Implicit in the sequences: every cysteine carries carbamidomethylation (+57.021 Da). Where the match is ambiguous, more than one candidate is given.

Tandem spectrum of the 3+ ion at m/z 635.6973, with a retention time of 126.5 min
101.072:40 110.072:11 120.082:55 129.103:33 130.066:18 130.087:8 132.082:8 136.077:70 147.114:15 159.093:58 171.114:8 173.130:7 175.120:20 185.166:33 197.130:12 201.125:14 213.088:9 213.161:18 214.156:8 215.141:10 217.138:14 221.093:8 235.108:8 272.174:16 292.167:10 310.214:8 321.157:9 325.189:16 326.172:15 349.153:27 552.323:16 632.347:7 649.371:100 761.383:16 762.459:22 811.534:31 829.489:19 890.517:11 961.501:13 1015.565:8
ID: VLYKPDIWQLPTIYR
Estimated confidence: 99%
Other candidates: nothing close
PTMs: none | Molecular formula: C93H141N21O22 | Monoisotopic mass: 1904.0560 Da | Precursor mass error: +7.4 ppm | Intensity explained: 61% | Organism: Candida albicans | Observed mass: 1904.070 Da | Stretches of unproven order: V1-L2, Y3-I7, T12-Y14
Marked peaks:
175.120 → y_1
552.323 → y_4
649.371 → y_5
325.189 → y_5++
762.459 → y_6
890.517 → y_7
213.161 → b_2
829.489 → b_7
1015.565 → b_8
321.157 → y_2-NH3
632.347 → y_5-NH3
185.166 → a_2
197.130 → internal TI-H2O
213.088 → internal PD
215.141 → internal TI
292.167 → internal YK
326.172 → internal PDI
101.072 → immonium Q
136.077 → immonium Y
159.093 → immonium W

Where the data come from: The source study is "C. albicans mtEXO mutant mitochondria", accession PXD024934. The sample was taken from Candida albicans. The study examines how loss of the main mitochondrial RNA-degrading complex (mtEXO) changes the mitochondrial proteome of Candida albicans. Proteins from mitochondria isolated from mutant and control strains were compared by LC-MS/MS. Sample conditions: material: isolated mitochondria; extract: FASP trypsin digest. Enzymatic digestion was performed using trypsin. Tandem mass spectra were obtained on LTQ Orbitrap Elite by means of HCD fragmentation.